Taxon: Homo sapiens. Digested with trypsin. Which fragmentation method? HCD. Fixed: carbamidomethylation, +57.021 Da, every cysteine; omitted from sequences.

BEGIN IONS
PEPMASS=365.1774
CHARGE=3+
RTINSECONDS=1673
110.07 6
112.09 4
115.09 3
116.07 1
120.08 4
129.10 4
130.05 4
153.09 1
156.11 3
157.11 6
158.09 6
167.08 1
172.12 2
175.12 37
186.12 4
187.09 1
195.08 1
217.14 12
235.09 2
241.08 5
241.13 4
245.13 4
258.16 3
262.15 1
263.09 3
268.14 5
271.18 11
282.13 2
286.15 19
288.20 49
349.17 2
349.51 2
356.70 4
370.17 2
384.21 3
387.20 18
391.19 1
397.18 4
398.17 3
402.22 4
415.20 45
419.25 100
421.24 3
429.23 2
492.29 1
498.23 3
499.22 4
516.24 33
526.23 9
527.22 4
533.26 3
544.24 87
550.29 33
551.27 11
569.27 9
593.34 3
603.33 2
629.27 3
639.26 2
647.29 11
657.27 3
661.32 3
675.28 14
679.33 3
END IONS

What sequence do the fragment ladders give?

Neutral precursor mass: 1092.510 Da, from m/z 365.1774 at charge 3+.

For the y series, read from the C-terminus and start from water plus a proton (19.018):
y1 175.12: +156.10 = R
y2 288.20: +113.08 = L/I
y3 419.25: +131.05 = M
y4 550.29: +131.04 = M
y5 679.33: +129.04 = E
Last y ion to MH+: 414.19 = an unresolved gap

The b series is read from the N-terminus and starts from a proton (1.007):
b2 286.15: +285.14 = a gap that fits E + R, or V + W (order open)
b3 415.20: +129.05 = E
b4 544.24: +129.04 = E
b5 675.28: +131.04 = M
From the last b ion to the whole peptide (MH+, less water): 400.23 = an unresolved gap

So far the sequence reads {285.14}EEMMLR, with masses in place of the unread parts. I and L are not distinguished.

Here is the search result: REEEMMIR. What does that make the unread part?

285.14: RE, 285.144 by calculation
Whole peptide: calculated 1092.506 Da, measured 1092.510.

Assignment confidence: 0.99
Explained peaks: immonium R-NH3 = 112.09, y1-H2O = 157.11, y1-NH3 = 158.09, y1 = 175.12, int. MI-CO = 217.14, int. MM-CO = 235.09, int. MI = 245.13, a2 = 258.16, int. MM = 263.09, b2-H2O = 268.14, y2-NH3 = 271.18, b2 = 286.15, y2 = 288.20, a3 = 387.20, b3-H2O = 397.18, b3-NH3 = 398.17, y3-NH3 = 402.22, b3 = 415.20, y3 = 419.25, a4 = 516.24, b4-H2O = 526.23, b4-NH3 = 527.22, y4-NH3 = 533.26, b4 = 544.24, y4 = 550.29, a5 = 647.29, b5-H2O = 657.27, y5-H2O = 661.32, b5 = 675.28, y5 = 679.33